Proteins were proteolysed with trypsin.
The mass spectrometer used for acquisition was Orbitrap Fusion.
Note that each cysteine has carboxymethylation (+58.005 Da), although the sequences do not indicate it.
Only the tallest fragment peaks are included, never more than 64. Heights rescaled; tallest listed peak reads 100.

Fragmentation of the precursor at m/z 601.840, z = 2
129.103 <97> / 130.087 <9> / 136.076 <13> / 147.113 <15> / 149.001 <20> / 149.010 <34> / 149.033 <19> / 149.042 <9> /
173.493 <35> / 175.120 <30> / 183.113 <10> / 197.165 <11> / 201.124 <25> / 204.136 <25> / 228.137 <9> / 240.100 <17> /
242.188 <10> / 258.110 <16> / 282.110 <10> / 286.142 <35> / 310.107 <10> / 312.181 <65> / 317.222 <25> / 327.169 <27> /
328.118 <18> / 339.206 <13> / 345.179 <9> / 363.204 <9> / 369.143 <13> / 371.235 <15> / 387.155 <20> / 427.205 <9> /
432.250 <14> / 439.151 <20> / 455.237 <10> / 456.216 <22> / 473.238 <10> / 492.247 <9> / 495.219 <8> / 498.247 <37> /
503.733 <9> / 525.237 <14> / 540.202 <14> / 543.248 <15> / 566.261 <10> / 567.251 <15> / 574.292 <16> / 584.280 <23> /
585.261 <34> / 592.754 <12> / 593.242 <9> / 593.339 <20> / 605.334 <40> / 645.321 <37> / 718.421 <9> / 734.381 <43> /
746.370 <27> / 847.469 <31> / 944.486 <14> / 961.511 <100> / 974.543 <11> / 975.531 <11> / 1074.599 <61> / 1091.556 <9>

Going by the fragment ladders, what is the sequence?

Precursor m/z = 601.840, charge = 2+, neutral mass = 1201.665 Da.

The y-ion series, read from the C-terminus, with a start of 19.018 (water plus a proton):
y1 175.120: +156.102 = R
y3 363.204: +188.084 = possibly S + T
y4 492.247: +129.043 = E
y5 605.334: +113.087 = L/I
y6 734.381: +129.047 = E
y7 847.469: +113.088 = L/I
y8 961.511: +114.042 = N
y9 1074.599: +113.088 = L/I
Remaining mass between the last y ion and MH+: 128.07 = K

What the steps support is KLNLELE[188.084]R; they leave the rest open. L stands for leucine or isoleucine, which have the same mass.

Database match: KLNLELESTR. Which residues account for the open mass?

ST weighs 188.080, for the gap of 188.084.
Calculated mass 1201.667 Da; observed 1201.665 Da.

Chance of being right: 99%
Fragment ions: 175.12 = y1+, 242.19 = b2+, 339.21 = b3-NH3+, 363.20 = y3+, 492.25 = y4+, 593.34 = precursor-NH3++, 605.33 = y5+, 734.38 = y6+, 847.47 = y7+, 944.49 = y8-NH3+, 961.51 = y8+, 1074.60 = y9+